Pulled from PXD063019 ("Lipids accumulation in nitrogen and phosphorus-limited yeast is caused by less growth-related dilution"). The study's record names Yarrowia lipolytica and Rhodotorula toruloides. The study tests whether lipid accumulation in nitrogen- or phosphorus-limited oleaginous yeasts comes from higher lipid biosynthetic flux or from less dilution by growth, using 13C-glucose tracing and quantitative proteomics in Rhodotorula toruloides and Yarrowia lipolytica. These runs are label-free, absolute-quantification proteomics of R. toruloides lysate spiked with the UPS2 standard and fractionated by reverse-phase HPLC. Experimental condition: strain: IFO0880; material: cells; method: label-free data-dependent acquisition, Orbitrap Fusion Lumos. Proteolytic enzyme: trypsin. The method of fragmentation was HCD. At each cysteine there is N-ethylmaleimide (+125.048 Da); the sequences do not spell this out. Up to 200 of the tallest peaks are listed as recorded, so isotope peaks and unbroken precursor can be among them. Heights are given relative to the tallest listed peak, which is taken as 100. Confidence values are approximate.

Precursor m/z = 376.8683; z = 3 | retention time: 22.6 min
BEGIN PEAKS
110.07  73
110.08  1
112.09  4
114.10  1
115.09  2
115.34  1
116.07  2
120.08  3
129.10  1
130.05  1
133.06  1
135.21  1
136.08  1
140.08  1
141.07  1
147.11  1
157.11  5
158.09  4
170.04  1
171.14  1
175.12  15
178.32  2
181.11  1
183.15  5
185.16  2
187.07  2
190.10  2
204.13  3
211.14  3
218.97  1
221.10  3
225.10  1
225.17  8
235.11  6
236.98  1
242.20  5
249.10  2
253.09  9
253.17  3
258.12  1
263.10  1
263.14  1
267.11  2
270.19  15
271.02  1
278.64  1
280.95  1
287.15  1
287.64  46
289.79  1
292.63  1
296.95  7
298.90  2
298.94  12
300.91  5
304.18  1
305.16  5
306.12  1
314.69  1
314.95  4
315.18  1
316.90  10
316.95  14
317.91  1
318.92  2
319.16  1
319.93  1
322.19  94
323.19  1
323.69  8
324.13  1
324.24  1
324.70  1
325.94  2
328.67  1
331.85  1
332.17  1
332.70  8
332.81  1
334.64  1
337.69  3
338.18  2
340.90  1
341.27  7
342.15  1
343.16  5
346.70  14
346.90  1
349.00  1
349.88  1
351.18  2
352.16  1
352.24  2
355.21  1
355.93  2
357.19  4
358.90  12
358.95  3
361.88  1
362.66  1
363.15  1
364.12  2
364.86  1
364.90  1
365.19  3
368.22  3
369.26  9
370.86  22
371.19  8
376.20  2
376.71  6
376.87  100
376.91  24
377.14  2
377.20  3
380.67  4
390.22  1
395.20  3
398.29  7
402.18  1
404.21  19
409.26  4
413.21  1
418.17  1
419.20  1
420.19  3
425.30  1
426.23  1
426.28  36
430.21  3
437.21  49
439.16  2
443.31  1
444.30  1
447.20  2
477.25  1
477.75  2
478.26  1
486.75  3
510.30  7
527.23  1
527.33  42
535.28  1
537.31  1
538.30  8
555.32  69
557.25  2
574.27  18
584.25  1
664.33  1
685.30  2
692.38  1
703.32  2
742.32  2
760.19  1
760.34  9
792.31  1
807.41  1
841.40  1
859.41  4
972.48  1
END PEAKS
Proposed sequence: RLVGEHDFR (99%)
Mods: none
Formula: C49H77N17O14
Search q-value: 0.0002
Precursor neutral mass: 1127.583 Da
Order not fixed by the main ion series: none
Matched peaks: 110.07 = immonium H | 112.09 = immonium R-17 | 120.08 = immonium F | 157.11 = y1-18 | 158.09 = y1-17 | 175.12 = y1 | 187.07 = internal GE | 225.10 = internal HD-28 | 235.11 = internal DF-28 | 242.20 = a2 | 249.10 = internal EH-18 | 253.09 = internal HD | 253.17 = b2-17 | 263.10 = internal DF | 267.11 = internal EH | 270.19 = b2 | 278.64 = y4-18^2 | 287.64 = y4^2 | 304.18 = y2-18 | 305.16 = y2-17 | 306.12 = internal GEH-18 | 322.19 = y2 | 323.19 = y2 13C | 324.13 = internal GEH | 337.69 = b6-18^2 | 338.18 = b6-17^2 | 341.27 = a3 | 343.16 = y5-18^2 | 346.70 = b6^2 | 352.16 = y5^2 | 352.24 = b3-17 | 369.26 = b3 | 370.86 = precursor-18^3 | 371.19 = precursor-17^3 | 376.87 = precursor^3 | 377.20 = precursor^3 13C | 380.67 = y6^2 | 395.20 = b7-18^2 | 398.29 = a4 | 404.21 = b7^2 | 409.26 = b4-17 | 419.20 = y3-18 | 420.19 = y3-17 | 426.28 = b4 | 430.21 = y7^2 | 437.21 = y3 | 439.16 = internal GEHD | 477.75 = b8^2 | 486.75 = y8^2 | 527.33 = a5 | 537.31 = b5-18 | 538.30 = b5-17 | 555.32 = b5 | 557.25 = y4-17 | 574.27 = y4 | 685.30 = y5-18 | 692.38 = b6 | 703.32 = y5 | 742.32 = y6-18 | 760.34 = y6 | 807.41 = b7 | 859.41 = y7 | 972.48 = y8